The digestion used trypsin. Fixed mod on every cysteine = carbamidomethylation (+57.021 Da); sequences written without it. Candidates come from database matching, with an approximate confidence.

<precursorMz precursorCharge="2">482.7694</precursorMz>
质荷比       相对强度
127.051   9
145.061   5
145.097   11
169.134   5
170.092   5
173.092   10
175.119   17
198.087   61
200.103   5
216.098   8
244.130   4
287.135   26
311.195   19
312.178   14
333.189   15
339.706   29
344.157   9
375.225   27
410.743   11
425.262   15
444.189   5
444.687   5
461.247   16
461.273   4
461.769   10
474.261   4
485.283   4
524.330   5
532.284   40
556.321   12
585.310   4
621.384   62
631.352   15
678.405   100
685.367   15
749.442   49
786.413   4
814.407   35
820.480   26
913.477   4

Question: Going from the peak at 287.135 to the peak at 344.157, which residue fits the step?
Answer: The residue matching the gap of 57.022 is glycine (G), residue mass 57.021.

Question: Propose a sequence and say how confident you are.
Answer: [+43.0058]-TAAGPVIHR (90%)

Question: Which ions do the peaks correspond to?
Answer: 145.061 [b1]; 175.119 [y1]; 198.087 [b2-H2O]; 200.103 [internal AAG]; 216.098 [b2]; 287.135 [b3]; 311.195 [y5(2+)]; 312.178 [y2]; 339.706 [y6(2+)]; 344.157 [b4]; 375.225 [y7(2+)]; 410.743 [y8(2+)]; 425.262 [y3]; 474.261 [precursor-NH3(2+)]; 524.330 [y4]; 621.384 [y5]; 678.405 [y6]; 749.442 [y7]; 820.480 [y8]

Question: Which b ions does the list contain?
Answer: b1, b2, b3 and b4.